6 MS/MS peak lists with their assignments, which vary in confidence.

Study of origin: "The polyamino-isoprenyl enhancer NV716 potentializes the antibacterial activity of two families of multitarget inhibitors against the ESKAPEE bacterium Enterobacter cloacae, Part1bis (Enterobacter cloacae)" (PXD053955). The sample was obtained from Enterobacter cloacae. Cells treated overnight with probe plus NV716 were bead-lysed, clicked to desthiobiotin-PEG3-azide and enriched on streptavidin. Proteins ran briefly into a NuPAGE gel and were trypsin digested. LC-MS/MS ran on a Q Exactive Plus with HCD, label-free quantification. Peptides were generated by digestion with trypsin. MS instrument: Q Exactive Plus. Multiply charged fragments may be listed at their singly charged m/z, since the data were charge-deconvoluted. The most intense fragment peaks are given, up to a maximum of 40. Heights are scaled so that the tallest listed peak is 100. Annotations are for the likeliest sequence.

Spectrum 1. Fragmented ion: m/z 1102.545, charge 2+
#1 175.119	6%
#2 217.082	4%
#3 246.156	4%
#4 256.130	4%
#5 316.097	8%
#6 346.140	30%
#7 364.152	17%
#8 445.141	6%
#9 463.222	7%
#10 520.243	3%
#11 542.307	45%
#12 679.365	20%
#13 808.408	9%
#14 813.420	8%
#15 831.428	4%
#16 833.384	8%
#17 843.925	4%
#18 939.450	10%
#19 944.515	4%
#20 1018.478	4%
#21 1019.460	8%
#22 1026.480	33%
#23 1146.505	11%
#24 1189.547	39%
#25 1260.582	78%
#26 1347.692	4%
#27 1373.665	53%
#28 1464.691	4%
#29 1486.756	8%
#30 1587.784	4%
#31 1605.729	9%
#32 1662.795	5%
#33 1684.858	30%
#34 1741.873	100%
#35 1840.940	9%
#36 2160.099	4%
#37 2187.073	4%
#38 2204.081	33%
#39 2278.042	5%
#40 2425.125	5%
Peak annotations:
y1 175.119
y2 246.156
y6 542.307
y7 679.365
y8 808.408
y9 939.450
y10 1026.480
y11 1189.547
y12 1260.582
y13 1373.665
y14 1486.756
y16 1684.858
y17 1741.873
y18 1840.940
b2 217.082
b3 364.152
b4 463.222
b5 520.243
b8 831.428
b9 944.515
b15 1662.795
b3-H2O 346.140
b8-H2O 813.420
precursor 2204.081
internal GPT 256.130
Peptide candidates:
#1 DTFVGPTLIAYSMEHPGAAAR [very high]
Modified residues: none | Monoisotopic mass: 2203.0732 Da | Share of listed intensity explained: 87% | Protein match: Large ribosomal subunit protein uL10 (rplJ, A0A157JL04) | Taxon: Enterobacter cloacae

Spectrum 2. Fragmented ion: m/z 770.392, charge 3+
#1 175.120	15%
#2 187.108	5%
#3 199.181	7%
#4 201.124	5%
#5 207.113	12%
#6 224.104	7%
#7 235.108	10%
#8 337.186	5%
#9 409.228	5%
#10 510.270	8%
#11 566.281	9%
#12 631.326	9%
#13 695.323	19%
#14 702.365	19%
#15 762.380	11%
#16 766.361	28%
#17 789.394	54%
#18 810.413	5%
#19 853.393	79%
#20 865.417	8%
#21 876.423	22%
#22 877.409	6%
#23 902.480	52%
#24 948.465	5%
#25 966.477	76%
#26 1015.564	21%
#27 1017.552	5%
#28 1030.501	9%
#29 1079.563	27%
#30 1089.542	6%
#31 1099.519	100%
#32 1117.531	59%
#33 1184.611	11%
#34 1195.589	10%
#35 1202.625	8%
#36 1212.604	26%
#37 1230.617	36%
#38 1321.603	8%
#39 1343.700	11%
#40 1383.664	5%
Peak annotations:
y1 175.120
y4 566.281
y5 695.323
y6 766.361
y7 853.393
y8 966.477
y9 1079.563
b2 235.108
b7 762.380
b8 876.423
b10 1030.501
b11 1117.531
b12 1230.617
b13 1343.700
y5-CH4SO 631.326
y6-CH4SO 702.365
y7-CH4SO 789.394
y8-CH4SO 902.480
y8-H2O 948.465
y9-CH4SO 1015.564
b11-H2O 1099.519
b12-H2O 1212.604
a2 207.113
a11 1089.542
a12 1202.625
internal SI 201.124
Peptide candidates:
#1 YAGQDKVNPGSIILSAEM[Oxidation]MLR [low]
#2 YAGQDKVNPGSIILSAEMM[Oxidation]LR [low]
Too few site-determining ions to place the modification firmly.

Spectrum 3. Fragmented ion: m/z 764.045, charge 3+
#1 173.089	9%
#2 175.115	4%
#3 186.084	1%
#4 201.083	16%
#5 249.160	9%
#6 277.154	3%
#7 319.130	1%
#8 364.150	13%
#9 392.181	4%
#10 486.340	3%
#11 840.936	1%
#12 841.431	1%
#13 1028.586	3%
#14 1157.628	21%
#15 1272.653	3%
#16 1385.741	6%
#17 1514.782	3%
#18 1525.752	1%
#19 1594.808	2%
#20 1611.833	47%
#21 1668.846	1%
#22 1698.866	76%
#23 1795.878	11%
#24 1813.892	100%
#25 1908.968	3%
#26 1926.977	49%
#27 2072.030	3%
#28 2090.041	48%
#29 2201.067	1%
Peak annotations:
y4 486.340
y8 1028.586
y9 1157.628
y10 1272.653
y11 1385.741
y12 1514.782
y13 1611.833
y14 1698.866
y15 1813.892
y16 1926.977
y17 2090.041
b3 364.150
y13-NH3 1594.808
y14-H2O²⁺ 840.936
y14-NH3²⁺ 841.431
y15-H2O 1795.878
y16-H2O 1908.968
y17-H2O 2072.030
y18-H2O 2201.067
internal YL-CO 249.160
internal YL 277.154
internal YLD 392.181
Peptide candidates:
#1 AEYLDSPELDEREQEVLVR [very high]
Modified residues: none | Monoisotopic mass: 2289.1125 Da | Share of listed intensity explained: 93%

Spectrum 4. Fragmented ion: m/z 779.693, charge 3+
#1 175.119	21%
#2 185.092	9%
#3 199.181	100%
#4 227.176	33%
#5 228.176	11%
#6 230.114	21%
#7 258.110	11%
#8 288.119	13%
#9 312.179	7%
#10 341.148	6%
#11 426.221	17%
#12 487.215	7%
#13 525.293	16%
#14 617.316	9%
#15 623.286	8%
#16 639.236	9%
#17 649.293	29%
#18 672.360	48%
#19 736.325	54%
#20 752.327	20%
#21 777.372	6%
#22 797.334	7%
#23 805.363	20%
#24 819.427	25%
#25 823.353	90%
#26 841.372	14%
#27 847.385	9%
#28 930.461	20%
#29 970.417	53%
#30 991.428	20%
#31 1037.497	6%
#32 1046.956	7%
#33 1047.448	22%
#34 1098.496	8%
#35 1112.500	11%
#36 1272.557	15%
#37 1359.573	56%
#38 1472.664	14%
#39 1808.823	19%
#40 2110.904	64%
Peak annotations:
y1 175.119
y2 312.179
y3 426.221
y4 525.293
y5 672.360
y6 819.427
y15 1808.823
b3 230.114
y7-NH3 930.461
b4-H2O 341.148
internal DAA 258.110
internal ASE 288.119
Peptide candidates:
#1 AASEAVKDAANSC[Carbamidomethyl]DQFFVNHR [high]
Modified residues: carbamidomethylation on C13 | Monoisotopic mass: 2336.0604 Da | Share of listed intensity explained: 24% | Protein match: Small ribosomal subunit protein uS2 (rpsB, A0A176X538) | Taxon: Enterobacter cloacae

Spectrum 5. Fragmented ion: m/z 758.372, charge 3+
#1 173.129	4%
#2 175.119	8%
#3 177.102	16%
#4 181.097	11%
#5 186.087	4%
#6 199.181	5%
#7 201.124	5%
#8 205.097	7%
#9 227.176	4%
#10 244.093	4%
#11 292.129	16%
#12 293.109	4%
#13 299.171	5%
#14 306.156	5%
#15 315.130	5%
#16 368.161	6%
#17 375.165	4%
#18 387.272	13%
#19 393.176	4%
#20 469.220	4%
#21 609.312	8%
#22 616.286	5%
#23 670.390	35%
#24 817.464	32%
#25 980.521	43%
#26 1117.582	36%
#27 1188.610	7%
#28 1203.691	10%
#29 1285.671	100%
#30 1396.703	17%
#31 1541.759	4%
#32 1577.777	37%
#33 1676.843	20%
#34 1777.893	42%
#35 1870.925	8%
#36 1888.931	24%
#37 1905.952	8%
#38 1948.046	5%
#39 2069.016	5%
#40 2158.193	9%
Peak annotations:
y1 175.119
y3 387.272
y6 670.390
y7 817.464
y8 980.521
y9 1117.582
y10 1188.610
y11 1285.671
y13 1577.777
y14 1676.843
y15 1777.893
y16 1905.952
y17 2069.016
b2 205.097
b3 368.161
y12-H2O 1396.703
y16-NH3 1888.931
a2 177.102
internal TV-CO 173.129
internal TV 201.124
internal YQ 292.129
internal PAH 306.156
internal YQT-H2O 375.165
internal YQT 393.176
internal PAHY 469.220
internal PAHYF 616.286
Peptide candidates:
#1 GFYQTVYEPAHYFPADVLR [very high]
Modified residues: none | Monoisotopic mass: 2272.0953 Da | Share of listed intensity explained: 85% | Protein match: FkbM family methyltransferase (HWQ14_13505, A0A7H8UFA6) | Taxon: Enterobacter cloacae

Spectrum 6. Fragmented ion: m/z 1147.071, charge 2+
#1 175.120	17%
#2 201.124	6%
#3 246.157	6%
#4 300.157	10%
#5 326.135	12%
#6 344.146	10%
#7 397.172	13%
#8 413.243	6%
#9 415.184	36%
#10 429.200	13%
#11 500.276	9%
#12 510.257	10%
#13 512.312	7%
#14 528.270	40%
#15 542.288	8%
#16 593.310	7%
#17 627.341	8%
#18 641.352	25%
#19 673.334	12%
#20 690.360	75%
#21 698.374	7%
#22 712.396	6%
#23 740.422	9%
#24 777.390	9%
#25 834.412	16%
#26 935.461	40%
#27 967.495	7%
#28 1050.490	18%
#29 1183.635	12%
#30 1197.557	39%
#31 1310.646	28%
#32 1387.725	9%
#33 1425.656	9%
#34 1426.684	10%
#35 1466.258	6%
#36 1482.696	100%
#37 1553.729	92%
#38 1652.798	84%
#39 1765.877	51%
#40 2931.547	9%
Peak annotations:
y1 175.120
y2 246.157
y5 593.310
y6 690.360
y7 777.390
y8 834.412
y9 935.461
y10 1050.490
y11 1197.557
y12 1310.646
y14 1482.696
y15 1553.729
y16 1652.798
y17 1765.877
b3 344.146
b4 415.184
b5 528.270
b6 641.352
b7 740.422
y6-NH3 673.334
b3-H2O 326.135
b4-H2O 397.172
b5-H2O 510.257
a2 201.124
a5 500.276
internal DAI 300.157
internal DAII 413.243
Peptide candidates:
#1 EVDAIIVAGDIFDTGSPPSYAR [very high]
Modified residues: none | Monoisotopic mass: 2292.1274 Da | Share of listed intensity explained: 87% | Protein match: Nuclease SbcCD subunit D (sbcD, A0A4Q2EC89) | Taxon: Enterobacter cloacae